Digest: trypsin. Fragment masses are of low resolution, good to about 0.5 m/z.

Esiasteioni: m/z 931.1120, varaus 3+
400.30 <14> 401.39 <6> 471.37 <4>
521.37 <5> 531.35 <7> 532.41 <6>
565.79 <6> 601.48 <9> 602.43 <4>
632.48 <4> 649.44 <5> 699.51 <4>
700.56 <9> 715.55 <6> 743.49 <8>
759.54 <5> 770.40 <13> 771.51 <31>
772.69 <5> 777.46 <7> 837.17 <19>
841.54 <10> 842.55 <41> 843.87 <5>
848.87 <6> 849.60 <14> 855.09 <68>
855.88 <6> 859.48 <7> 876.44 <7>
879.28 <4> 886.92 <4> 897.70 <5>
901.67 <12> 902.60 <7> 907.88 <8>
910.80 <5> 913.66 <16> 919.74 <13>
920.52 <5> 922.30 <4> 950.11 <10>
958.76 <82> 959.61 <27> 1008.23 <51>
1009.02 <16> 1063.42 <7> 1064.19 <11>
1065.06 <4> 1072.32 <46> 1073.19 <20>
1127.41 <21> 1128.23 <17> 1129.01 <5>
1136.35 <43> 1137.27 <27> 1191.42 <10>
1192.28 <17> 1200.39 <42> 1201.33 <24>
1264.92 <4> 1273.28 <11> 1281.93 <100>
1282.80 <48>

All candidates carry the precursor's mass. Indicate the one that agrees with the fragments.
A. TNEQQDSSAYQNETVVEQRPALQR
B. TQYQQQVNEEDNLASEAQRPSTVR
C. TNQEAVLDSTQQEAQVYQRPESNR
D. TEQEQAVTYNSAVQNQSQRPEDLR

Answer B: TQYQQQVNEEDNLASEAQRPSTVR. Ion matches (b and y): 2 for A, 18 for B, 3 for C and 5 for D.

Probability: 99%
Ion assignments: y10++ (565.79) | y15++ (837.17) | y16++ +E (901.67) | y17++ +N (958.76) | y18++ +V (1008.23) | y19++ +Q (1072.32) | y20++ +Q (1136.35) | y21++ +Q (1200.39) | y22++ +Y (1281.93) | y22+++ (855.09) | b4 (521.37) | b6 +QQ (777.46) | b7 +V (876.44) | b7-NH3 (859.48) | y11++ or y16+++ (601.48) | y21-H2O++ or y21-NH3++ (1191.42)